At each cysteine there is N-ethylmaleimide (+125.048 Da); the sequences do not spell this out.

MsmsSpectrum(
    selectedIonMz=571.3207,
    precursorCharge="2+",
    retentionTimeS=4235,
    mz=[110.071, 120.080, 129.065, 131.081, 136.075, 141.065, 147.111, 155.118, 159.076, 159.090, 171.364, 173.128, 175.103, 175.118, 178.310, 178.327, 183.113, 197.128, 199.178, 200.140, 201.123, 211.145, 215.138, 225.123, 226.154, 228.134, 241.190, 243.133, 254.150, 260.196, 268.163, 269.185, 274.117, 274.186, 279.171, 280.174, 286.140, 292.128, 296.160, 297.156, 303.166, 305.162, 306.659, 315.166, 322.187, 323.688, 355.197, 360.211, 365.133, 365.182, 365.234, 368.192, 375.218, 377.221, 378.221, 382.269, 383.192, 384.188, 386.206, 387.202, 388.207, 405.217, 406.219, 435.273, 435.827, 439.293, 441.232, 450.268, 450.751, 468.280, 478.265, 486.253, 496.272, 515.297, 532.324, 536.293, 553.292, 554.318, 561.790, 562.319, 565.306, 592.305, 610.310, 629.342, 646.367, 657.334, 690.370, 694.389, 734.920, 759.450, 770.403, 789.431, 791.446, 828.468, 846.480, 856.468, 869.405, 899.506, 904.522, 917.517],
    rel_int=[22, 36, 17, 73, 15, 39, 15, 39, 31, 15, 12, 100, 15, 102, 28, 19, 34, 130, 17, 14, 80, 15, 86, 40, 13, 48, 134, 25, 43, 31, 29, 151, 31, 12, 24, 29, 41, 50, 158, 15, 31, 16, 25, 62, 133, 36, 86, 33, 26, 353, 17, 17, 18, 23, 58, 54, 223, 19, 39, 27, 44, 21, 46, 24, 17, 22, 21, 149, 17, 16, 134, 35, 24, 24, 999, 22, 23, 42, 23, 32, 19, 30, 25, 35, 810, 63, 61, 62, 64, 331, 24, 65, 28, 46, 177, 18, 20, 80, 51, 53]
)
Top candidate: [Glu->pyro-Glu]-EIASLNPLFR
Confidence: 75%
Fragment annotation:
- y1 +R, 175.12
- y2 +F, 322.19
- y3 +L, 435.27
- y4 +P, 532.32
- y5 +N, 646.37
- y5 2+, 323.69
- y6 +L, 759.45
- y7 +S, 846.48
- y8 +A, 917.52
- b2 +[Glu->pyro-Glu]-EI, 225.12
- b3 +A, 296.16
- b4 +S, 383.19
- b5 +L, 496.27
- y2-NH3, 305.16
- y4-NH3, 515.30
- y5-NH3, 629.34
- y7-H2O, 828.47
- y8-H2O, 899.51
- y8-NH3 2+, 450.75
- b4-H2O, 365.18
- b5-H2O, 478.27
- b6-H2O, 592.31
- a2, 197.13
- a3, 268.16
- a4, 355.20
- a5, 468.28
- parent-H2O 2+, 562.32
- AS-CO internal, 131.08
- AS-H2O internal, 141.07
- AS internal, 159.08
- SL-CO internal, 173.13
- SL-H2O internal, 183.11
- LN-CO internal, 200.14
- SL internal, 201.12
- PL internal, 211.15
- LN internal, 228.13
- SLN-H2O internal, 297.16
- SLN internal, 315.17
- ASLN internal, 386.21
- F immonium, 120.08

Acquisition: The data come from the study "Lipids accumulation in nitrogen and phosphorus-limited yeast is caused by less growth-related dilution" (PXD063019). The study's record names Yarrowia lipolytica and Rhodotorula toruloides. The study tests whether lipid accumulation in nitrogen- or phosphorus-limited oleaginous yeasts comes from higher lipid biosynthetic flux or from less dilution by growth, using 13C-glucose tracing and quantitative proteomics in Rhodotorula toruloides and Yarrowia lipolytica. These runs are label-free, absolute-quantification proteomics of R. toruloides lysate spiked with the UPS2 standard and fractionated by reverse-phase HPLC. Digestion was done with trypsin. Fragment ions were generated by HCD.